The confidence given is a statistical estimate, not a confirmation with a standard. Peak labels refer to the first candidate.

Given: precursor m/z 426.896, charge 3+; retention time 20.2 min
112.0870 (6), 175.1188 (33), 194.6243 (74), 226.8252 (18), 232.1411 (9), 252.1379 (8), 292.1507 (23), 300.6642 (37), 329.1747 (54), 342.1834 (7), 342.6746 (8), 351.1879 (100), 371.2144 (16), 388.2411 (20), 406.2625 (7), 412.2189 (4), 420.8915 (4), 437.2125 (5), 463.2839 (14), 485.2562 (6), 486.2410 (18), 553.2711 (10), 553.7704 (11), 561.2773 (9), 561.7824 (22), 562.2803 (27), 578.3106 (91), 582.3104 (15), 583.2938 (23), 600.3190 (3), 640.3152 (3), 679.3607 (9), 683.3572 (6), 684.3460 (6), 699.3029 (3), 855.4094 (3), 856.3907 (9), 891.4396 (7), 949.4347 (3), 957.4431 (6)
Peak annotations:
175.12 → y1
388.24 → y3
194.62 → y3²⁺
252.14 → y4²⁺
600.32 → y5
300.66 → y5²⁺
351.19 → y6²⁺
437.21 → y8²⁺
406.26 → b1
463.28 → b2
578.31 → b3
679.36 → b4
891.44 → b6
371.21 → y3-NH3
485.26 → y4-H2O
486.24 → y4-NH3
582.31 → y5-H2O
583.29 → y5-NH3
292.15 → y5-NH3²⁺
683.36 → y6-H2O
684.35 → y6-NH3
342.18 → y6-H2O²⁺
342.67 → y6-NH3²⁺
855.41 → y8-H2O
856.39 → y8-NH3
420.89 → precursor-H2O³⁺
112.09 → R-NH3 immonium
Candidate: [TMTpro]-TGN[Deamidated]TPDGRR
Estimated probability: 0.99
Close rivals: none in contention
Calculated mass: 1277.6649 Da
Share of listed intensity explained: 76%
Bonds covered: 7 of 8
Neutral mass: 1277.666 Da

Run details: Digestion protease: trypsin. Analysis was carried out on Orbitrap Fusion Lumos.